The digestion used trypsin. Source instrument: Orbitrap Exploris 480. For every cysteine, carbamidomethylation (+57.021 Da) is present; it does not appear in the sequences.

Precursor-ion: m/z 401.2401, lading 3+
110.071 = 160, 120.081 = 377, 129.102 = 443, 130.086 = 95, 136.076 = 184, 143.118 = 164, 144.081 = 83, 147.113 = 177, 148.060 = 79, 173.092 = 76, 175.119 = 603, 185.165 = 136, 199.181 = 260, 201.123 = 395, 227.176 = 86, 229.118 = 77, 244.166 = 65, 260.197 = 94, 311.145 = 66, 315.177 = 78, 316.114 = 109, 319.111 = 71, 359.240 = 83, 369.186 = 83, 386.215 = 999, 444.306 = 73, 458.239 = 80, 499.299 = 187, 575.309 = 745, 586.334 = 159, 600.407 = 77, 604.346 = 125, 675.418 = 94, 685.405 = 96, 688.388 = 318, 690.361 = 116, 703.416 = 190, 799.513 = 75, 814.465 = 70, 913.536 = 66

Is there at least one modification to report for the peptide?
No, nothing to report.

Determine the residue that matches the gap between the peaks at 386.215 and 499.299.
Measured gap 113.084 versus residue mass 113.084: a match to leucine or isoleucine (L/I).

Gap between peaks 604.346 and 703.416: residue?
The difference is 99.070, which corresponds to valine (V), residue mass 99.068.

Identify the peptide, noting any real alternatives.
KVFGATVIPNR
Est. probability: 99%

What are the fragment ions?
175.12 -> y1 | 386.22 -> y3 | 499.30 -> y4 | 604.35 -> b6 | 703.42 -> b7 | 369.19 -> y3-NH3 | 586.33 -> b6-H2O | 685.41 -> b7-H2O | 675.42 -> a7 | 120.08 -> imm(F)

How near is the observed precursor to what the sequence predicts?
Computed m/z 401.2399, giving +0.5 ppm error.

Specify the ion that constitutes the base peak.
Ion: y3. m/z: 386.215. Corresponds to the last 3 residues (PNR), charge 1+.